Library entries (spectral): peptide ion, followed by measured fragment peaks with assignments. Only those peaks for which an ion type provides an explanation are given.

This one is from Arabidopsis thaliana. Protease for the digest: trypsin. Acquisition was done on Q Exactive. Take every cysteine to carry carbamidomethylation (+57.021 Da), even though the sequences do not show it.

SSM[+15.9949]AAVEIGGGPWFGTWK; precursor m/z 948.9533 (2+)
393.146 [13] [b4]; 436.188 [6] [a5]; 464.182 [25] [b5]; 491.257 [16] [y4]; 563.248 [7] [b6]; 638.329 [15] [y5]; 692.292 [8] [b7]; 921.459 [10] [y7]; 978.485 [14] [y8]; 1035.506 [23] [y9]
1092.528 [99] [y10]; 1205.610 [60] [y11]; 1334.651 [100] [y12]; 1433.727 [58] [y13]; 1504.761 [36] [y14]
Confidence: 99%